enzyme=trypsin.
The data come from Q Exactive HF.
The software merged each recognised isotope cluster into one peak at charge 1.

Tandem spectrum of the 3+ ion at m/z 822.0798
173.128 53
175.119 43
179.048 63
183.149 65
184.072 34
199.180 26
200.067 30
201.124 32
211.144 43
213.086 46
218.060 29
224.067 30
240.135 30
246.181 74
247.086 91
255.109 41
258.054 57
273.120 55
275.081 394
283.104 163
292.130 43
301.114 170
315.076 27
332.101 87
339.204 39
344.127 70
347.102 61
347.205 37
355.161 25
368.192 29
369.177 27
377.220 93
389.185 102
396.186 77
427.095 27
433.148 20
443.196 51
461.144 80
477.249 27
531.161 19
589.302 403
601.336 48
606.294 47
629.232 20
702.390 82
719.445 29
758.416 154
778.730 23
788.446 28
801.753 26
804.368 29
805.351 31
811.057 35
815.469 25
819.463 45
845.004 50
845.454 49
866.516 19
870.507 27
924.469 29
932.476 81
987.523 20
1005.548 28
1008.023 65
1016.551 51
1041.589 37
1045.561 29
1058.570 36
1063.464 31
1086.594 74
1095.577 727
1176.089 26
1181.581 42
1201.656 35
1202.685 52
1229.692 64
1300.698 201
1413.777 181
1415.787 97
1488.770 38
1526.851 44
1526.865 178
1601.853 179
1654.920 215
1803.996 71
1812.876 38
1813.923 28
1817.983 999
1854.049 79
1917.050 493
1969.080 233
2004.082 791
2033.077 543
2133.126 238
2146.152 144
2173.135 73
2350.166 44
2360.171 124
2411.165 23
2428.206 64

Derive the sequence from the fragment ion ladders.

For precursor m/z 822.0798 and charge 3+: neutral mass 2463.218 Da.

y ions, from the C-terminus, starting at water plus a proton (19.018):
y2 246.181: +227.163 = a gap that fits K + V (order open)
y3 377.220: +131.039 = M
y5 589.302: +212.082 = a gap that fits D + P (order open)
y6 702.390: +113.088 = L/I
y7 815.469: +113.079 = L/I
y9 1086.594: +271.125 = a gap that fits D + R (order open)
y11 1300.698: +214.104 = a gap that fits D + V (order open)
y12 1413.777: +113.079 = L/I
y13 1526.865: +113.088 = L/I
y14 1654.920: +128.055 = Q
y15 1817.983: +163.063 = Y
y16 1917.050: +99.067 = V
y17 2004.082: +87.032 = S
y18 2133.126: +129.044 = E
y20 2350.166: +217.040 = a gap that fits C(+57.02) + G (order open)
Difference between MH+ and the last y ion: 114.06 = N

b fragments, read from the N-terminus, starting with one proton (1.007):
b2 275.081: +274.074 = a gap that fits C(+57.02) + N (order open)
b3 332.101: +57.020 = G
b4 461.144: +129.043 = E

Between the cleavages of b 275.081 and y 2350.166, by the precursor mass: 160.01 = C(+57.02)

Partial sequence: NC(+57.02)GESVYQLL[gap 214.104][gap 271.125]LL[gap 212.082]M[gap 227.163]. Read L as L or I.

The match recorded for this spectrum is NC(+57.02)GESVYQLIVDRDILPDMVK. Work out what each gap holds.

The gap of 214.104 is VD, calculated 214.095.
The gap of 271.125 is RD, calculated 271.128.
The gap of 212.082 is PD, calculated 212.080.
The gap of 227.163 is VK, calculated 227.163.
Peptide mass: 2463.214 Da (calculated).

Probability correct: 99%
Peak annotations: 246.181 y2, 377.220 y3, 589.302 y5, 702.390 y6, 815.469 y7, 1086.594 y9, 1300.698 y11, 1413.777 y12, 1526.865 y13, 1654.920 y14, 1817.983 y15, 1917.050 y16, 2004.082 y17, 2133.126 y18, 1095.577 y19++, 2350.166 y20, 275.081 b2, 332.101 b3, 461.144 b4, 2173.135 y19-NH3, 258.054 b2-NH3, 315.076 b3-NH3, 629.232 b6-H2O, 247.086 a2, 433.148 a4, 183.149 int. LP-CO, 211.144 int. LP, 213.086 int. PD, 218.060 int. C(+57.02)G, 292.130 int. YQ, 344.127 int. PDM, 347.102 int. C(+57.02)GE, 443.196 int. PDMV